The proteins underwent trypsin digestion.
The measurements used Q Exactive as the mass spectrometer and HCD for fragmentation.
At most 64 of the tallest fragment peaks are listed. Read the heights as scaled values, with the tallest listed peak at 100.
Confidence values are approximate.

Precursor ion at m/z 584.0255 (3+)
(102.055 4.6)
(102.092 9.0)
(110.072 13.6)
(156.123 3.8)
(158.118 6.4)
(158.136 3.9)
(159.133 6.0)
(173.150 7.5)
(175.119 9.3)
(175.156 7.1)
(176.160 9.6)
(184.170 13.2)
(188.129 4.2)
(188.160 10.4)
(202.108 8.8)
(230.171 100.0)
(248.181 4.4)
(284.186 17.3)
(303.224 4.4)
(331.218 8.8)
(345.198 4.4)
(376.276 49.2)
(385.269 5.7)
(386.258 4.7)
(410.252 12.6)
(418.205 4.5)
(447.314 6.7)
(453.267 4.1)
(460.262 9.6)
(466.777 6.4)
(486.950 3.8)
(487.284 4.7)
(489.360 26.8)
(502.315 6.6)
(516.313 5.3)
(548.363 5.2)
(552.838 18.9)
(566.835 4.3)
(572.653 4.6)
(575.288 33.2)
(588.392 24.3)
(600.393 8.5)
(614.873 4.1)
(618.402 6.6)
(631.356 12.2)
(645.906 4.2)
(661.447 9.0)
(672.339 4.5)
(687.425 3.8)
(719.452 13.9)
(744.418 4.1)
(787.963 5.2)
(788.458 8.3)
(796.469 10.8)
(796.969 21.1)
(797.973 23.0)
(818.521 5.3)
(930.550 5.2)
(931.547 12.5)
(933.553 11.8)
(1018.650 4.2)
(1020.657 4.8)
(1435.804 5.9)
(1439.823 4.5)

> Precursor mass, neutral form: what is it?
1749.055 Da, from (m/z − 1.00728) × 3.

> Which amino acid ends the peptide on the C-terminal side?
K, lysine.

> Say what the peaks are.
y(1) (376.276), y(2) (489.360), y(3) (618.402), y(4) (719.452), y(5) (818.521), y(6)(2+) (588.392), y(7)(2+) (645.906), b(1) (331.218), b(2) (460.262), b(3) (575.288), b(4)(2+) (466.777), b(5)(2+) (516.313), b(6)(2+) (566.835), b(7)(2+) (631.356), y(3)-18 (600.393), a(1) (303.224), internal-K[TMT6plex]VTE (687.425), immonium E (102.055), cleaved tag (230.171)

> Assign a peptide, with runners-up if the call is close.
[TMT6plex]-TEDK[TMT6plex]VTELK[TMT6plex] (prob. 99%)